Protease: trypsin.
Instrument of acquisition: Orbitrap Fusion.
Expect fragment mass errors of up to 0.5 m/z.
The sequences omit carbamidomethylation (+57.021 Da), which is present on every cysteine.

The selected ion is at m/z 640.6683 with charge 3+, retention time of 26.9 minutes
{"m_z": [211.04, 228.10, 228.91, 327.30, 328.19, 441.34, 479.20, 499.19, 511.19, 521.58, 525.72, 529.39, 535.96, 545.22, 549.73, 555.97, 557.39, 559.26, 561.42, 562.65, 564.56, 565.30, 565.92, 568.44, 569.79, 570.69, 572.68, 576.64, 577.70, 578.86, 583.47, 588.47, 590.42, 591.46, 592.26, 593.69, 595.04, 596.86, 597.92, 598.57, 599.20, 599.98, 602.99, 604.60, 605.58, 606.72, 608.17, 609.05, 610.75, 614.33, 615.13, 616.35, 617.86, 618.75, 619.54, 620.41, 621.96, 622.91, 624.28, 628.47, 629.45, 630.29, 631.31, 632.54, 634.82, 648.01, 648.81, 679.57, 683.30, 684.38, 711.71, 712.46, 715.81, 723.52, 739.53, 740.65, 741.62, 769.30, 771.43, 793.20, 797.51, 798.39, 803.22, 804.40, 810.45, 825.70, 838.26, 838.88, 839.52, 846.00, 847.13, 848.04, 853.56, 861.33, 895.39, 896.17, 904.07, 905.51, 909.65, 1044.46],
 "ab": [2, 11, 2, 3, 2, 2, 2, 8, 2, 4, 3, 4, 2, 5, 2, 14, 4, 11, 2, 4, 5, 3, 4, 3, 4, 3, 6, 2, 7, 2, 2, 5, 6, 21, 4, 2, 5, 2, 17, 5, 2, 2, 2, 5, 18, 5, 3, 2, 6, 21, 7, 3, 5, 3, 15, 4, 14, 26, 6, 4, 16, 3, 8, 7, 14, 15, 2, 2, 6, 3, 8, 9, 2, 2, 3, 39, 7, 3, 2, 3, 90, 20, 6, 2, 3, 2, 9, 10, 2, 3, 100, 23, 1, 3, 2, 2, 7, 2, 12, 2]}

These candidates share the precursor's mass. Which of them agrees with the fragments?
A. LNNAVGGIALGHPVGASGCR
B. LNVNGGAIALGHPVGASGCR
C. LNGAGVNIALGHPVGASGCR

B, namely LNVNGGAIALGHPVGASGCR. Tally of matched b and y ions: 15 for A, 20 for B and 14 for C.

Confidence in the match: very high
Peak identities:
m/z 228.10: b2
m/z 327.30: b3
m/z 441.34: b4
m/z 499.19: y10²⁺
m/z 555.97: y11²⁺
m/z 559.26: b12²⁺
m/z 591.46: y12²⁺
m/z 634.82: prec-H2O³⁺
m/z 648.01: y13²⁺
m/z 711.71: y15²⁺
m/z 739.53: b8
m/z 740.65: y16²⁺
m/z 797.51: y17²⁺
m/z 810.45: b9
m/z 847.13: y18²⁺
m/z 904.07: y19²⁺